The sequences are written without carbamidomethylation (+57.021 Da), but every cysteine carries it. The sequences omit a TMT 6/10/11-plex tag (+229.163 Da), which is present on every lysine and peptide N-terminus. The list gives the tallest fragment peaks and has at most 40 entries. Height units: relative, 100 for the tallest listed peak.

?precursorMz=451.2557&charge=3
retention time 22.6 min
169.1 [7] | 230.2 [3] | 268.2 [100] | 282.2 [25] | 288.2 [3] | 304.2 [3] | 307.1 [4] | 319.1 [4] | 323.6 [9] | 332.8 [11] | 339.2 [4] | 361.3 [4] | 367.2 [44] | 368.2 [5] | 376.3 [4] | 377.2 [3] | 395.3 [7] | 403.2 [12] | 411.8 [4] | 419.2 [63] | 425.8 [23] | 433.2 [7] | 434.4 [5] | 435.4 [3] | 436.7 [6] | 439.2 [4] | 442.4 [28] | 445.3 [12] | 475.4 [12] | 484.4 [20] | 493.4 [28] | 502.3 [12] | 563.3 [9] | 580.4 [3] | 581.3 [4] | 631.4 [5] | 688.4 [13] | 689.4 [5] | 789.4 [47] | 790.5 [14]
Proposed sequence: HPVTGEVVER, probability 0.99
Mods: only the fixed ones
Theoretical neutral mass: 1350.7459 Da
Mass error: -0.4 ppm
Bond coverage: 7 of 9
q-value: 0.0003
From protein: Uncharacterized protein C6orf132 homolog (Q91Z58)
Position in protein: 839-848
Taxon: Mus musculus
Measured neutral mass: 1350.745 Da
Stretches of unproven order: P2-V3, E9-R10
Matched peaks: 304.2 [y2] | 403.2 [y3] | 502.3 [y4] | 631.4 [y5] | 688.4 [y6] | 789.4 [y7] | 395.3 [y7++] | 493.4 [y9++] | 367.2 [b1] | 563.3 [b3] | 282.2 [b3++] | 332.8 [b4++] | 361.3 [b5++] | 425.8 [b6++] | 475.4 [b7++] | 484.4 [y9-H2O++] | 580.4 [b9-H2O++] | 339.2 [a1] | 368.2 [b1 M+1] | 689.4 [y6 M+1] | 790.5 [y7 M+1]

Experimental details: Origin (species): Mus musculus. Digest: trypsin. Fragmentation was carried out by CID, with Orbitrap Fusion Lumos as the instrument. Expect fragment mass errors of up to 0.5 m/z.